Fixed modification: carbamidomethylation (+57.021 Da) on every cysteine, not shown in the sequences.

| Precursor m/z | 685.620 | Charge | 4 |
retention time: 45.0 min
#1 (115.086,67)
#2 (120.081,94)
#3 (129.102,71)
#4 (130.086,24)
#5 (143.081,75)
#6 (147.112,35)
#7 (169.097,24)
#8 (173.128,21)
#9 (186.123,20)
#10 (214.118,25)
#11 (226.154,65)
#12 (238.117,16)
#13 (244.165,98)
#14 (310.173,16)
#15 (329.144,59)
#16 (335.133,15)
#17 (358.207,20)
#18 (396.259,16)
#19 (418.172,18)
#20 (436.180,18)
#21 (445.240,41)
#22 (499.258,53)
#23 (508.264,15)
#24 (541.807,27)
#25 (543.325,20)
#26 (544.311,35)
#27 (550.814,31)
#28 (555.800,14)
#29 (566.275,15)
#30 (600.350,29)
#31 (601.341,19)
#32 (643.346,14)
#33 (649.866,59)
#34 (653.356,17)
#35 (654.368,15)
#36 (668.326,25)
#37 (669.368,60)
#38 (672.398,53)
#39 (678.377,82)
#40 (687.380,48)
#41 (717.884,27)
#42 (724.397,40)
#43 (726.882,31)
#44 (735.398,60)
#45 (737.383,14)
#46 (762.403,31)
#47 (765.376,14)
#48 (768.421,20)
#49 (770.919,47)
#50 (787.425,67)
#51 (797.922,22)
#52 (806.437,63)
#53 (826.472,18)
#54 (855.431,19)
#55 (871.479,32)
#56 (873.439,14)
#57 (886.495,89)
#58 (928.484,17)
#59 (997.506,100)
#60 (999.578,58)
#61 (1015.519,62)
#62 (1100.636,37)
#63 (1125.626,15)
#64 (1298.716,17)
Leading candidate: AAADPKVAFGSLAANGPTTLVDKVSNPK (0.99)
Modified residues: none
Calculated mass: 2738.4603 Da
Matched intensity: 82%
Protein: Nuclear pore complex protein Nup50 (NUP50, Q9UKX7)
Protein's organism: Homo sapiens
Observed mass: 2738.451 Da
Ions assigned: 115.086 = a2 | 120.081 = Imm-F | 129.102 = y1-18 | 130.086 = y1-17 | 143.081 = b2 | 147.112 = y1 | 186.123 = a3 | 214.118 = b3 | 226.154 = y2-18 | 244.165 = y2 | 329.144 = b4 | 358.207 = y3 | 396.259 = internal-PKVA | 445.240 = y4 | 499.258 = b11-18(2+) | 508.264 = b11(2+) | 541.807 = y10-18(2+) | 543.325 = internal-PKVAF | 544.311 = y5 | 550.814 = y10(2+) | 555.800 = b12-18(2+) | 600.350 = internal-PKVAFG | 601.341 = y11(2+) | 649.866 = y12(2+) | 653.356 = b7 | 669.368 = y13-18(2+) | 672.398 = y6 | 678.377 = y13(2+) | 724.397 = b8 | 726.882 = y14-17(2+) | 735.398 = y14(2+) | 762.403 = y15-17(2+) | 770.919 = y15(2+) | 787.425 = y7 | 797.922 = y16-17(2+) | 806.437 = y16(2+) | 886.495 = y8 | 928.484 = b10 | 997.506 = b11-18 | 999.578 = y9 | 1015.519 = b11 | 1100.636 = y10 | 1298.716 = y12

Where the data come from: The sample was prepared from Homo sapiens. Enzyme: trypsin. Peptide fragmentation: HCD.